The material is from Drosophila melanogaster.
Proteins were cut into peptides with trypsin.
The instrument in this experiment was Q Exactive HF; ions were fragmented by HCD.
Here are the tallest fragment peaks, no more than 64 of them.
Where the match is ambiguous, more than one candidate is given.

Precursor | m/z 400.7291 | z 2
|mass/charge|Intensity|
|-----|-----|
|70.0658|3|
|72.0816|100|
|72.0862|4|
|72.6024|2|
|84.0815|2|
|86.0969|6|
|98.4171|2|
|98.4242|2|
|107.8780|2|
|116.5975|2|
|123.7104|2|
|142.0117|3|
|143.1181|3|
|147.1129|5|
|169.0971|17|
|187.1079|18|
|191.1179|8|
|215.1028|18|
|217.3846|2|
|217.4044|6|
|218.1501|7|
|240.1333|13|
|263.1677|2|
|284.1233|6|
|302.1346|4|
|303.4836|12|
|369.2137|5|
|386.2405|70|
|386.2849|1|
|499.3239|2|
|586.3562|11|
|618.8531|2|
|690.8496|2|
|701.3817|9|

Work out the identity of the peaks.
{"y1": 147.1129, "y2": 218.1501, "y4": 386.2405, "y5": 499.3239, "y6": 586.3562, "y7": 701.3817, "b2": 215.1028, "b3": 302.1346, "y4-NH3": 369.2137, "b3-H2O": 284.1233, "a2": 187.1079, "PA internal": 169.0971, "PAA internal": 240.1333, "Imm-P": 70.0658, "Imm-V": 72.0816, "Imm-K-NH3": 84.0815, "Imm-L/I": 86.0969}

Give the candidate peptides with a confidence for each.
VDSIPAAK
Confidence in the match: confident

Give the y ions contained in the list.
y1, y2, y4, y5, y6 and y7.

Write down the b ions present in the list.
b2 and b3.

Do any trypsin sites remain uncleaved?
Zero.

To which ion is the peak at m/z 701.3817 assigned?
The peak at m/z 701.3817 is the ion y7, which here means the last 7 residues (DSIPAAK), charge 1+.